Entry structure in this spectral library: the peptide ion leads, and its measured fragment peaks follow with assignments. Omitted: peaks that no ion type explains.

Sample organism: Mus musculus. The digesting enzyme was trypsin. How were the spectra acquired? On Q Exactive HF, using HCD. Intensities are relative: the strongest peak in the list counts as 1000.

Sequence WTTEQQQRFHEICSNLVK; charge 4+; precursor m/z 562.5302
102.055 : 87 (imm(E))
110.072 : 175 (imm(H))
120.081 : 79 (imm(F))
129.102 : 203 (y1-18)
130.086 : 299 (y1-17)
147.113 : 415 (y1)
159.092 : 1000 (imm(W))
185.093 : 72 (internal TT-18)
203.103 : 113 (internal TT)
246.181 : 148 (y2)
418.178 : 73 (internal ICSN)
521.776 : 66 (y9^2+)
620.311 : 77 (y15^3+)
653.994 : 134 (y16^3+)
663.351 : 247 (y6)
687.677 : 185 (y17^3+)
776.434 : 166 (y7)
905.481 : 130 (y8)
929.965 : 105 (y15^2+)
936.413 : 68 (b15-17^2+)
ID confidence: almost certain

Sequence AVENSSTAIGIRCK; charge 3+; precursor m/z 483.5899
102.055 : 53 (imm(E))
129.103 : 46 (y1-18)
130.087 : 34 (y1-17)
143.118 : 1000 (a2)
147.113 : 54 (y1)
171.113 : 319 (b2)
201.124 : 38 (internal VE-28)
202.081 : 54 (internal NS)
226.083 : 119 (internal EN-18)
229.119 : 36 (internal VE)
244.093 : 84 (internal EN)
313.115 : 68 (internal ENS-18)
331.126 : 34 (internal ENS)
345.212 : 29 (y6^2+)
380.730 : 34 (y7^2+)
406.224 : 68 (y3)
431.254 : 64 (y8^2+)
474.767 : 64 (y9^2+)
518.283 : 80 (y10^2+)
519.307 : 57 (y4)
575.304 : 109 (y11^2+)
576.329 : 537 (y5)
630.823 : 114 (y12-18^2+)
639.827 : 147 (y12^2+)
689.415 : 281 (y6)
760.452 : 202 (y7)
861.499 : 162 (y8)
948.530 : 111 (y9)
1035.563 : 134 (y10)
ID confidence: almost certain

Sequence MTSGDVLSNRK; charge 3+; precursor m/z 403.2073
104.053 : 902 (imm(M))
129.102 : 542 (y1-18)
130.086 : 302 (y1-17)
145.061 : 140 (internal SG)
147.113 : 409 (y1)
161.093 : 169 (internal TS-28)
189.088 : 228 (internal TS)
205.101 : 377 (a2)
233.095 : 185 (b2)
260.089 : 408 (internal SGD)
358.726 : 126 (y6^2+)
359.156 : 208 (internal SGDV)
361.136 : 173 (internal TSGD)
444.752 : 177 (y8^2+)
487.267 : 123 (y4-17)
488.264 : 542 (y9^2+)
504.289 : 955 (y4)
538.786 : 287 (y10^2+)
617.372 : 1000 (y5)
716.440 : 300 (y6)
831.468 : 114 (y7)
888.494 : 368 (y8)
ID confidence: almost certain